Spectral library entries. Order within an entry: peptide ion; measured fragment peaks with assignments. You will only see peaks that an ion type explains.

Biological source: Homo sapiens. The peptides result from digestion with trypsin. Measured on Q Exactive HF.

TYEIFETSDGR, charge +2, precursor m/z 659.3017
mz[175.120] = 209 [y(1)]
mz[232.141] = 402 [y(2)]
mz[237.121] = 999 [a(2)]
mz[265.116] = 404 [b(2)]
mz[394.158] = 240 [b(3)]
mz[535.243] = 205 [y(5)]
mz[664.288] = 205 [y(6)]
mz[811.365] = 570 [y(7)]
mz[924.438] = 287 [y(8)]
mz[1053.487] = 289 [y(9)]
Confidence in the match: confident

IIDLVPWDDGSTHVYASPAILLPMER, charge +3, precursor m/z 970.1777
mz[141.102] = 48 [int(PA-CO)]
mz[169.097] = 75 [int(PA)]
mz[175.120] = 84 [y(1)]
mz[199.181] = 279 [a(2)]
mz[201.123] = 65 [int(ID-CO)]
mz[213.161] = 73 [int(LV)]
mz[227.174] = 174 [b(2)]
mz[229.120] = 156 [int(ID)]
mz[342.204] = 999 [b(3)]
mz[399.170] = 66 [int(PWD)]
mz[441.275] = 254 [int(IDLV)]
mz[455.291] = 205 [b(4)]
mz[514.194] = 64 [int(PWDD)]
mz[532.254] = 282 [y(4)]
mz[645.346] = 110 [y(5)]
mz[758.425] = 97 [y(6)]
mz[1039.599] = 252 [y(9)]
mz[1126.629] = 242 [y(10)]
mz[1169.067] = 51 [y(21)-H2O²⁺]
mz[1178.095] = 328 [y(21)²⁺]
mz[1197.685] = 182 [y(11)]
mz[1360.705] = 399 [y(12)]
mz[1459.822] = 104 [y(13)]
mz[1596.879] = 65 [y(14)]
Confidence in the match: probable